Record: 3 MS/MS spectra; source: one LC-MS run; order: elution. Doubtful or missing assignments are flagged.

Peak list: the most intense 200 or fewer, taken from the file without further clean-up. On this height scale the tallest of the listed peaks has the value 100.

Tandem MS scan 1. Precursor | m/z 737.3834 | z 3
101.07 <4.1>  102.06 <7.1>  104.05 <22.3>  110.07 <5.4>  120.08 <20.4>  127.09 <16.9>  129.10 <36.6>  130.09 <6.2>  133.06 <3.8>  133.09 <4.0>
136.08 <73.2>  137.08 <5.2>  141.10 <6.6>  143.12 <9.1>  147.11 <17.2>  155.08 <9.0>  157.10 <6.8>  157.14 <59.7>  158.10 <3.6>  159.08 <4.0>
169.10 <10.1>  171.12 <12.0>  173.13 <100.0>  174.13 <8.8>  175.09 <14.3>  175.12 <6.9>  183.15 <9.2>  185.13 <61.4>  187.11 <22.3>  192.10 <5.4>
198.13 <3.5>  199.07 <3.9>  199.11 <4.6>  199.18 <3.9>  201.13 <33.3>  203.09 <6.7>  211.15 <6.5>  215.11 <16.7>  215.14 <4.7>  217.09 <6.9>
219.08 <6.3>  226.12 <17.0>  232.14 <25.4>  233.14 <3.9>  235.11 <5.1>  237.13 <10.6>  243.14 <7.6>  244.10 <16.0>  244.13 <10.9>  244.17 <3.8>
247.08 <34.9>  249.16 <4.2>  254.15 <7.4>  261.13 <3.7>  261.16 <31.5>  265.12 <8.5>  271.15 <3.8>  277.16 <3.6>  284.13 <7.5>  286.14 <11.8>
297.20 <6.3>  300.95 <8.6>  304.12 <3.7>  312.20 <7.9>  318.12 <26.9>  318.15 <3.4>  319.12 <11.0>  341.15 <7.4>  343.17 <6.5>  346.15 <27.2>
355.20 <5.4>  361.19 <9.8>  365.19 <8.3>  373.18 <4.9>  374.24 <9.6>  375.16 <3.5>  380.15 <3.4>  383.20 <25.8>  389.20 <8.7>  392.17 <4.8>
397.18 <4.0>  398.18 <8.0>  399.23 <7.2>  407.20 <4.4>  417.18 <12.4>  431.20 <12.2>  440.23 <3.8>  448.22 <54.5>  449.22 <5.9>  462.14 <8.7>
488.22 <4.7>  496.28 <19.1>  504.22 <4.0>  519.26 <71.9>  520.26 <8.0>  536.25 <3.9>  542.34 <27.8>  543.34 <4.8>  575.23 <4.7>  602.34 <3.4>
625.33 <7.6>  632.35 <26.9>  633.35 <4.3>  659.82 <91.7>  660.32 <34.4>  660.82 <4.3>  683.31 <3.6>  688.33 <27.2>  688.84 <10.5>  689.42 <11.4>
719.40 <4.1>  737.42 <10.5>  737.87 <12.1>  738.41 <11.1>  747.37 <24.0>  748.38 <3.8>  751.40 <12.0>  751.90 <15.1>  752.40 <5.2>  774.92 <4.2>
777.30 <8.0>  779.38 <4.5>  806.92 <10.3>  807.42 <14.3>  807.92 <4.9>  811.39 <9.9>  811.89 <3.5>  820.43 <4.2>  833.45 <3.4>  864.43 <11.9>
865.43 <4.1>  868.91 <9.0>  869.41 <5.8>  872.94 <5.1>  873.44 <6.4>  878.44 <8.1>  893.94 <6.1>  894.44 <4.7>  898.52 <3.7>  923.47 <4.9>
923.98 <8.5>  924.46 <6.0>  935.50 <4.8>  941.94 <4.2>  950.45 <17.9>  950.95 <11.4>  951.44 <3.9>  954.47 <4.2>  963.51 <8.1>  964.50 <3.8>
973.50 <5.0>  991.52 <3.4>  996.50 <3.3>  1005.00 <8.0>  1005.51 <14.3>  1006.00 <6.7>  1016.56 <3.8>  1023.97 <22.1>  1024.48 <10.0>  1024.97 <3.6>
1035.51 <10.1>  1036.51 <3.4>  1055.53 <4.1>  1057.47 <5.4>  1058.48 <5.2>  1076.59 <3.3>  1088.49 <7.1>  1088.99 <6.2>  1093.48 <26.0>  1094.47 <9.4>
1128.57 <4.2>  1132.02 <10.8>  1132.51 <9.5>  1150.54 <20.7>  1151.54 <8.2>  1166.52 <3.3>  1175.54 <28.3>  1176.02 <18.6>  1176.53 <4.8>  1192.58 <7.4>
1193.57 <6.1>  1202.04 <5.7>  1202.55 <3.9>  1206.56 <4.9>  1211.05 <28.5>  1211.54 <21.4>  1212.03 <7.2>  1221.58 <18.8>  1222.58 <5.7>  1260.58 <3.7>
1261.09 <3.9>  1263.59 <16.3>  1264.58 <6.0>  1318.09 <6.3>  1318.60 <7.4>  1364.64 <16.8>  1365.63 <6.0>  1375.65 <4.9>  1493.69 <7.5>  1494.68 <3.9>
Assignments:
- 147.11: y1
- 261.16: y2
- 374.24: y3
- 1055.53: y8
- 1192.58: y9
- 751.40: y12 2+
- 872.94: y14 2+
- 923.47: y15 2+
- 1005.00: y16 2+
- 201.13: b2
- 129.10: y1-H2O
- 130.09: y1-NH3
- 244.13: y2-NH3
- 991.52: y8-CH4SO
- 519.26: y8-H2O 2+
- 719.40: y12-CH4SO 2+
- 806.92: y13-NH3 2+
- 864.43: y14-NH3 2+
- 173.13: a2
- 341.15: internal-DQP
- 380.15: internal-YTD
- 504.22: internal-M(ox)ELN
- 101.07: immonium Q
- 102.06: immonium E
- 104.05: immonium M
- 110.07: immonium H
- 136.08: immonium Y
- 137.08: immonium Y 13C
- 174.13: a2 13C
- 751.90: y12 2+ 13C
- 752.40: y12 2+ 13C2
- 807.42: y13-NH3 2+ 13C
- 873.44: y14 2+ 13C
- 923.98: y15 2+ 13C
- 1005.51: y16 2+ 13C
- 1006.00: y16 2+ 13C2
Best candidate: SLYTDQPIVHEYLM(ox)ELNK via the M+1 peak (60%)
Measured neutral mass: 2209.128 Da (M+1 peak)

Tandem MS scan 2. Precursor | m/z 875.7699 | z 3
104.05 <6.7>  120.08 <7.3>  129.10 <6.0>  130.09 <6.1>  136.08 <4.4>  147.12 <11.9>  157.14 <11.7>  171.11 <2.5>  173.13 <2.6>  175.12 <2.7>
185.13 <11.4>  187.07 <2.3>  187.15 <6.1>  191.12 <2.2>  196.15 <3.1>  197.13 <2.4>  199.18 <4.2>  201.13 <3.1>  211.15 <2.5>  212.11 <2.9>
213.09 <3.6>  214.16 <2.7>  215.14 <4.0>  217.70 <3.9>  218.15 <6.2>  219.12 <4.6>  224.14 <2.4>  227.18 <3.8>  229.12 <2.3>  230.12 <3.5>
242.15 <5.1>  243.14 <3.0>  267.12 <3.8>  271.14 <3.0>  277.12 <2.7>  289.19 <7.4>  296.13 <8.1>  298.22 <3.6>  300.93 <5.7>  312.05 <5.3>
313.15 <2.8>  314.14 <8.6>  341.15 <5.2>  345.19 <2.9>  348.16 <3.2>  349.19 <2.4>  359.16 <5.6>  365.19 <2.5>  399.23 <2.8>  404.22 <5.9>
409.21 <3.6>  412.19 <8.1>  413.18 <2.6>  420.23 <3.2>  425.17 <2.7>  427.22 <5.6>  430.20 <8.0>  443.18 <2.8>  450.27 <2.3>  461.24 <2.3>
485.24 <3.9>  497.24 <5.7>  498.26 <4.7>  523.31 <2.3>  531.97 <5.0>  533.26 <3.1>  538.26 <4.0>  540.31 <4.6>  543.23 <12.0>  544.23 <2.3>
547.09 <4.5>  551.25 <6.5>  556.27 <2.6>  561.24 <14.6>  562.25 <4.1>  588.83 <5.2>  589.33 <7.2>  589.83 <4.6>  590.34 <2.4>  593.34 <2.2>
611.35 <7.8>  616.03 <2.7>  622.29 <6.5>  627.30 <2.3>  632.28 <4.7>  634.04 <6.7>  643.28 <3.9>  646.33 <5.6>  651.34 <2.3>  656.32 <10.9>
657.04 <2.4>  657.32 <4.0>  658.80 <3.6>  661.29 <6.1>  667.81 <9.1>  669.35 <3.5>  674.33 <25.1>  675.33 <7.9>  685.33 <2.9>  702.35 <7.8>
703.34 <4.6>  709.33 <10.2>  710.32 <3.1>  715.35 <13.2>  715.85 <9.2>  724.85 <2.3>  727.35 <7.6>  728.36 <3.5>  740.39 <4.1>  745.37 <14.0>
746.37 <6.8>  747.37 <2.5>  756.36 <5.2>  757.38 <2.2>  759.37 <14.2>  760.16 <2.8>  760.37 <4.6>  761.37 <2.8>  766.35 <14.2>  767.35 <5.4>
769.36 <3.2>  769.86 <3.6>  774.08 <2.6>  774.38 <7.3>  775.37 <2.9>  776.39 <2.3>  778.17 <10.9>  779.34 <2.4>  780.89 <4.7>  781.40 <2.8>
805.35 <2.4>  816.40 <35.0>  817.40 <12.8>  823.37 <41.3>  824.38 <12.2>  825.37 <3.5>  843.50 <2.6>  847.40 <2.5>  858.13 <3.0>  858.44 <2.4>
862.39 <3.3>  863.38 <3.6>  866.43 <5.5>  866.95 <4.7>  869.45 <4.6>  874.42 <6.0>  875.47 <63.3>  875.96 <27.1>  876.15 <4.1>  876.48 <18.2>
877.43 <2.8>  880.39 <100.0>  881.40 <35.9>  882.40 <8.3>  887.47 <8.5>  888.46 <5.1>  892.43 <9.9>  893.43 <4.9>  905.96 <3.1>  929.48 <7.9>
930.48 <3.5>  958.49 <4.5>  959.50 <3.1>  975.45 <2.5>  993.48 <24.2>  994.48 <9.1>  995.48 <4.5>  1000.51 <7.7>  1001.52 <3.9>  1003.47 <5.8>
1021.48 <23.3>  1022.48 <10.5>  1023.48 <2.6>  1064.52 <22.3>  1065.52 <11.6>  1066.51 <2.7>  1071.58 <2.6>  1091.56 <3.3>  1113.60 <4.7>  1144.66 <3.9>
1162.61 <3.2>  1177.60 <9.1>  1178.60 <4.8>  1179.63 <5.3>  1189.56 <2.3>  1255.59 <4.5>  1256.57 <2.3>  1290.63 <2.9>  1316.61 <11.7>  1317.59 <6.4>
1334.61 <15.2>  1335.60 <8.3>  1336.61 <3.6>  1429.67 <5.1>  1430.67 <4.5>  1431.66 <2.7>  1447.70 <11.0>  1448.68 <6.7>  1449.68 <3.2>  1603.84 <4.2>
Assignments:
- 147.12: y1
- 218.15: y2
- 289.19: y3
- 404.22: y4
- 551.25: y5
- 622.29: y6
- 709.33: y7
- 766.35: y8
- 823.37: y9
- 412.19: y9 2+
- 880.39: y10
- 993.48: y11
- 497.24: y11 2+
- 1064.52: y12
- 1177.60: y13
- 1603.84: y17
- 866.95: y18 2+
- 230.12: b3
- 359.16: b4
- 430.20: b5
- 561.24: b6
- 674.33: b7
- 745.37: b8
- 892.43: b9
- 1021.48: b10
- 1334.61: b13
- 1447.70: b14
- 129.10: y1-H2O
- 130.09: y1-NH3
- 201.13: y2-NH3
- 702.35: y8-CH4SO
- 759.37: y9-CH4SO
- 805.35: y9-H2O
- 816.40: y10-CH4SO
- 862.39: y10-H2O
- 863.38: y10-NH3
- 929.48: y11-CH4SO
- 975.45: y11-H2O
- 1000.51: y12-CH4SO
- 858.44: y18-NH3 2+
- 212.11: b3-H2O
- 341.15: b4-H2O
- 543.23: b6-H2O
- 656.32: b7-H2O
- 727.35: b8-H2O
- 1003.47: b10-H2O
- 1316.61: b13-H2O
- 1429.67: b14-H2O
- 646.33: a7
- 157.14: internal-IA-CO
- 171.11: internal-LG
- 185.13: internal-IA
- 187.07: internal-DA
- 187.15: internal-TI-CO
- 191.12: internal-AF-CO
- 197.13: internal-TI-H2O
- 199.18: internal-II-CO
- 213.09: internal-PD
- 215.14: internal-TI
- 219.12: internal-AF
- 227.18: internal-II
- 242.15: internal-ALG
- 277.12: internal-FE
- 296.13: internal-PDT-H2O
- 298.22: internal-IIA
- 314.14: internal-PDT
- 348.16: internal-AFE
- 427.22: internal-PDTI
- 443.18: internal-EPDT
- 461.24: internal-IAFE
- 540.31: internal-PDTII
- 611.35: internal-PDTIIA
- 104.05: immonium M
- 120.08: immonium F
- 544.23: b6-H2O 13C
- 562.25: b6 13C
- 657.32: b7-H2O 13C
- 675.33: b7 13C
- 728.36: b8-H2O 13C
- 746.37: b8 13C
- 747.37: b8 13C2
- 760.37: y9-CH4SO 13C
- 761.37: y9-CH4SO 13C2
- 767.35: y8 13C
- 817.40: y10-CH4SO 13C
- 824.38: y9 13C
- 881.40: y10 13C
- 882.40: y10 13C2
- 893.43: b9 13C
- 930.48: y11-CH4SO 13C
- 994.48: y11 13C
- 995.48: y11 13C2
- 1001.52: y12-CH4SO 13C
- 1022.48: b10 13C
- 1023.48: b10 13C2
- 1065.52: y12 13C
- 1178.60: y13 13C
- 1430.67: b14-H2O 13C
- 1431.66: b14-H2O 13C2
Best candidate: AGTEAMIAFEPDTIIALGGGSAM(ox)DAAK via the M+1 peak (99%)
Molecular formula: C112H182N28O40S2 | Measured neutral mass: 2624.288 Da (M+1 peak)

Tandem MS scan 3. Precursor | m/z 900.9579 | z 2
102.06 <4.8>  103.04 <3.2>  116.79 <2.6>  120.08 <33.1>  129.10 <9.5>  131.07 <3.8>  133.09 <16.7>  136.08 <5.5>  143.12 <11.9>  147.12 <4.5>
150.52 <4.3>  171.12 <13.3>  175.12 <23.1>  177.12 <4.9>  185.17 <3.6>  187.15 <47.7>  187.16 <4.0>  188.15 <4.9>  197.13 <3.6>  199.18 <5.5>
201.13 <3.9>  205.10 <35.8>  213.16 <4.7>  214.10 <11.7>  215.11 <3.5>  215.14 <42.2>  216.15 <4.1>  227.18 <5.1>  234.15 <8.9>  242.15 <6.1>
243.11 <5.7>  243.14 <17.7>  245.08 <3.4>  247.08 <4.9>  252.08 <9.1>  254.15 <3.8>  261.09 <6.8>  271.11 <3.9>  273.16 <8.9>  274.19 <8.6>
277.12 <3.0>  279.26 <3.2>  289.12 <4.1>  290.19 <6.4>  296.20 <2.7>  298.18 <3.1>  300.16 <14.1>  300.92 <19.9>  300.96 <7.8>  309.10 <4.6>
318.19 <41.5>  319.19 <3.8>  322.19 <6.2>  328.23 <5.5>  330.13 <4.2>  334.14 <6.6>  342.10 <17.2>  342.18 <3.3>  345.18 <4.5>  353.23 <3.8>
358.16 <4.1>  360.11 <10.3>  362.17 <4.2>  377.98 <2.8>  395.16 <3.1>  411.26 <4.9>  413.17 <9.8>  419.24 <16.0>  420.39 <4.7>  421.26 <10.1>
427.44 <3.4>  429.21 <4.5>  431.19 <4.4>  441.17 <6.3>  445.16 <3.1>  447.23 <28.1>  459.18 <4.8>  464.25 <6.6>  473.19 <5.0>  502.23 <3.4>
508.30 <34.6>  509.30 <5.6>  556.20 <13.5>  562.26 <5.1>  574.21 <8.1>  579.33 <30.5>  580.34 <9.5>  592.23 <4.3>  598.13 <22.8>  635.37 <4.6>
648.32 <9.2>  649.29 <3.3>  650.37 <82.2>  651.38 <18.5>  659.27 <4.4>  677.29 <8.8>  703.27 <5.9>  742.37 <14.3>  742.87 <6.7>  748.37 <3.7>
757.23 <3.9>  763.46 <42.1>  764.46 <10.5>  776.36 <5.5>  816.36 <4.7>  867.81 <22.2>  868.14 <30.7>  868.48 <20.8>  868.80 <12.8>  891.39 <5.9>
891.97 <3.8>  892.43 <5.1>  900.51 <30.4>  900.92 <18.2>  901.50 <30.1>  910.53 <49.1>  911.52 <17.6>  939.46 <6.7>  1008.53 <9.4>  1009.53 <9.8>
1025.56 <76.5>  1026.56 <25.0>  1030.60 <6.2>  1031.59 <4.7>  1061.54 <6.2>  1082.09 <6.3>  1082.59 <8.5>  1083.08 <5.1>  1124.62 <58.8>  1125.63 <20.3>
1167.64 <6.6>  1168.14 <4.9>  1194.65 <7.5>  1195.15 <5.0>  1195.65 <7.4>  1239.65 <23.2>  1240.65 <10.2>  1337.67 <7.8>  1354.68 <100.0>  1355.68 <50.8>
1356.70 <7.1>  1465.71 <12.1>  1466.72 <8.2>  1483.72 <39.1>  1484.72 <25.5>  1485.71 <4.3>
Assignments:
- 175.12: y1
- 274.19: y2
- 421.26: y3
- 508.30: y4
- 579.33: y5
- 650.37: y6
- 763.46: y7
- 910.53: y8
- 1025.56: y9
- 1124.62: y10
- 1239.65: y11
- 1354.68: y12
- 1483.72: y13
- 742.37: y13 2+
- 205.10: b2
- 318.19: b3
- 447.23: b4
- 562.26: b5
- 677.29: b6
- 776.36: b7
- 891.39: b8
- 1008.53: y9-NH3
- 1465.71: y13-H2O
- 659.27: b6-H2O
- 290.19: a3
- 419.24: a4
- 649.29: a6
- 748.37: a7
- 143.12: internal-GI-CO
- 171.12: internal-GI
- 215.11: internal-DV
- 215.14: internal-IE-CO
- 243.14: internal-IE
- 245.08: internal-EN(deam)
- 300.16: internal-GIE
- 330.13: internal-N(deam)DV
- 342.10: internal-EN(deam)D-H2O
- 358.16: internal-IEN(deam)
- 360.11: internal-EN(deam)D
- 459.18: internal-EN(deam)DV
- 473.19: internal-IEN(deam)D
- 102.06: immonium E
- 120.08: immonium F
- 216.15: internal-IE-CO 13C
- 319.19: b3 13C
- 509.30: y4 13C
- 580.34: y5 13C
- 651.38: y6 13C
- 742.87: y13 2+ 13C
- 764.46: y7 13C
- 1009.53: y9-NH3 13C
- 1026.56: y9 13C
- 1125.63: y10 13C
- 1240.65: y11 13C
- 1355.68: y12 13C
- 1356.70: y12 13C2
- 1466.72: y13-H2O 13C
- 1484.72: y13 13C
Best candidate: FGIEN(deam)DVDFIAASFVR (99%)
Molecular formula: C83H121N19O26 | Source protein: Pyruvate kinase (pyk, A0A2R8A0K1) | Measured neutral mass: 1799.901 Da

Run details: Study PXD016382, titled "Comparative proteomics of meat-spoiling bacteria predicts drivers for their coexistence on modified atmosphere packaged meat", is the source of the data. Conditions of this sample: material: bacterial cells; medium: meat simulation medium; time: exponential growth phase. Digest: trypsin. Data were collected with HCD fragmentation on Q Exactive HF-X.